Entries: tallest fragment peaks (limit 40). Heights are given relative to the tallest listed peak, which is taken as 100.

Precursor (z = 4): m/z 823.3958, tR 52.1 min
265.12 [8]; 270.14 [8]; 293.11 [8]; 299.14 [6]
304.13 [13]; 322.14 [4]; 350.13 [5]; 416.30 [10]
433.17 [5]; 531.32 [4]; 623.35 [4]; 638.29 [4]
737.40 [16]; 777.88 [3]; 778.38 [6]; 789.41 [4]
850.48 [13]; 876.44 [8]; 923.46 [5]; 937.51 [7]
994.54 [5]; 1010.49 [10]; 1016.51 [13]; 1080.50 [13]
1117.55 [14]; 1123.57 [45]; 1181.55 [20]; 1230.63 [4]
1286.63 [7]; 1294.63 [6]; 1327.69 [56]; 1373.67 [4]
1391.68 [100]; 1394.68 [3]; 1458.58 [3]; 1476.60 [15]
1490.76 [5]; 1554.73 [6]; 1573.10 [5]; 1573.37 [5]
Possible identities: {"ISTALHNLSGEYEGTYYPLTGM(ox)SEEDRIK": 0.99}
Mods: oxidation on M22 | Mass error: +2.8 ppm | Matched intensity: 84% | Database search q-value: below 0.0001 | Observed mass: 3289.554 Da
Fragment annotation: 265.12 = internal TY, 293.11 = internal EY, 304.13 = internal GTY-H2O, 322.14 = internal GTY, 350.13 = internal GEY, 416.30 = y3, 531.32 = y4, 623.35 = b6, 737.40 = b7, 777.88 = y13 2+, 778.38 = b15-H2O 2+, 789.41 = y6, 850.48 = b8, 876.44 = y7, 937.51 = b9, 994.54 = b10, 1016.51 = y9-CH4SO, 1080.50 = y9, 1117.55 = y10-CH4SO, 1123.57 = b11, 1181.55 = y10, 1230.63 = y11-CH4SO, 1286.63 = b12, 1294.63 = y11, 1327.69 = y12-CH4SO, 1373.67 = y12-H2O, 1391.68 = y12, 1490.76 = y13-CH4SO

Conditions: Sample: Schistosoma mansoni. The sample was digested using trypsin.